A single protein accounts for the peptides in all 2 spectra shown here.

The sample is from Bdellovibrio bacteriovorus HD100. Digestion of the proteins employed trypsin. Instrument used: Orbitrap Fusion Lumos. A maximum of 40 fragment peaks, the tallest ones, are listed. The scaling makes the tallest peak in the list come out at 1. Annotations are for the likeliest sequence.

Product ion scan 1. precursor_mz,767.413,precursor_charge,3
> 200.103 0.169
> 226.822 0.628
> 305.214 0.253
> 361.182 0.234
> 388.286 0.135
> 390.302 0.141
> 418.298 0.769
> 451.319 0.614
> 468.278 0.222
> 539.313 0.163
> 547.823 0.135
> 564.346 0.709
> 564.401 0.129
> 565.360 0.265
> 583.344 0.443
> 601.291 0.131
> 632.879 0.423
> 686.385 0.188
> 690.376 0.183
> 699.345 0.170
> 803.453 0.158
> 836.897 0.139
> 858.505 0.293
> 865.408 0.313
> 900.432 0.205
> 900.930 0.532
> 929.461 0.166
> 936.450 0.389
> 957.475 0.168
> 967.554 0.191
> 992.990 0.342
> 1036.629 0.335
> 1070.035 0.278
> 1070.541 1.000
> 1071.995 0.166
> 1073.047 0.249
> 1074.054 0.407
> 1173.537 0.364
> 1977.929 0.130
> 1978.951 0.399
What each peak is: 451.32 y1 | 858.51 y4 | 564.35 y6²⁺ | 468.28 b1 | 539.31 b2 | 686.39 b3 | 929.46 b5 | 1173.54 b7 | 305.21 whole tag
Peptide: (tmtpro)-YAFNEEDLRPYFK(tmtpro) (prob. 99%)

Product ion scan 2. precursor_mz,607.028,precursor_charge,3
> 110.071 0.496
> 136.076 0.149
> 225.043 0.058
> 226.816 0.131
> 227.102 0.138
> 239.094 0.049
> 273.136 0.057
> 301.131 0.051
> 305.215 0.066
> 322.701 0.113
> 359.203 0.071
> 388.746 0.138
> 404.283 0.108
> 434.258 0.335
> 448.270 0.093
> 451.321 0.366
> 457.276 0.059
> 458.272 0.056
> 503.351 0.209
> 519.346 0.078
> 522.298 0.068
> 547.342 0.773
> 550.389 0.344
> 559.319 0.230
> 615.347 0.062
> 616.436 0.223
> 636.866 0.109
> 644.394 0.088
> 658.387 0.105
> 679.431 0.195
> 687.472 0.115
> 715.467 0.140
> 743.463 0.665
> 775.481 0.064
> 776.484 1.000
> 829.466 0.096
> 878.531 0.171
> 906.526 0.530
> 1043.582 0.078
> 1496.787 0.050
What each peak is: 451.32 y1 | 550.39 y2 | 679.43 y3 | 776.48 y4 | 388.75 y4²⁺ | 457.28 y5²⁺ | 636.87 y8²⁺ | 434.26 b1 | 547.34 b2 | 644.39 b3 | 743.46 b4 | 906.53 b5 | 1043.58 b6 | 522.30 b6²⁺ | 448.27 y5-H2O²⁺ | 519.35 a2 | 715.47 a4 | 878.53 a5 | 227.10 internal-PE | 273.14 internal-YH-CO | 301.13 internal-YH | 110.07 imm(H) | 136.08 imm(Y) | 305.22 whole tag
Peptide: (tmtpro)-EIPVYHPEVK(tmtpro) (prob. 99%)

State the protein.
Peptidyl-dipeptidase (dcp, Q6MII6).

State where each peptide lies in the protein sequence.
YAFNEEDLRPYFK (348-360), EIPVYHPEVK (385-394).

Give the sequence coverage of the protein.
23 out of 679 residues (3%).